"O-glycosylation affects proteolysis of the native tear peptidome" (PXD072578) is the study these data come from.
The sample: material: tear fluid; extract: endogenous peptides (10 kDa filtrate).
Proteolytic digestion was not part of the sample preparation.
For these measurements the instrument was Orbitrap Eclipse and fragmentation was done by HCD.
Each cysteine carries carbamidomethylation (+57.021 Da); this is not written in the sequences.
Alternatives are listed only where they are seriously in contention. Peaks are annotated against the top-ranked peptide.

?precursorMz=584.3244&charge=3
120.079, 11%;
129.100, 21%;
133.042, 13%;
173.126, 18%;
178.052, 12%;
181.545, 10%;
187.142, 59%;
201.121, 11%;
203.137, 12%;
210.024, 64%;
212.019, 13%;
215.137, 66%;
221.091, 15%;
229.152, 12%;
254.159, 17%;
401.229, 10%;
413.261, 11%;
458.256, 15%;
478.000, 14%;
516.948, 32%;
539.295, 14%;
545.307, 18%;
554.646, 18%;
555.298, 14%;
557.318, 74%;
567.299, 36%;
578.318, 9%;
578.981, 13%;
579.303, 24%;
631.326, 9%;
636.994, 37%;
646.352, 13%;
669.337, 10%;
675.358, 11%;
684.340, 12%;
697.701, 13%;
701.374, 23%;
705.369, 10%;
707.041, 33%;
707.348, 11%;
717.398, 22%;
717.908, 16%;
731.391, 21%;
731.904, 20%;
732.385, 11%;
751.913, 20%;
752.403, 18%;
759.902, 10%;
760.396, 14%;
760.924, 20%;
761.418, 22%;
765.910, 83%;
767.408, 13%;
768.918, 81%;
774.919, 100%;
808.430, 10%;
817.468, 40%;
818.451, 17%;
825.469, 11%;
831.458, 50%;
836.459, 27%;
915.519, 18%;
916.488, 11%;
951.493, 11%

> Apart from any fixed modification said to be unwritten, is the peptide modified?
No modifications to list.

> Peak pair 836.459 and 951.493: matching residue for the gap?
It works out to 115.034, which fits aspartate (D) (residue mass 115.027).

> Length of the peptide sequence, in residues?
The peptide is 16 residues long.

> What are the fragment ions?
| m/z | ion |
|---|---|
| 203.137 | y2 +LA |
| 836.459 | y8 |
| 951.493 | y9 +D |
| 768.918 | y14++ |
| 825.469 | y15++ +L |
| 215.137 | b2 +TL |
| 915.519 | b8 |
| 458.256 | b8++ |
| 646.352 | b11++ +GYR |
| 731.391 | b13++ +GI |
| 774.919 | b14++ +S |
| 831.458 | b15++ +L |
| 761.418 | y7-H2O |
| 818.451 | y8-H2O |
| 759.902 | y14-H2O++ |
| 760.396 | y14-NH3++ |
| 765.910 | b14-H2O++ |
| 187.142 | a2 |
| 578.318 | p-H2O+++ |
| 221.091 | int. GY |

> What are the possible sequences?
TLKRLGMDGYRGISLA
Match confidence: 99%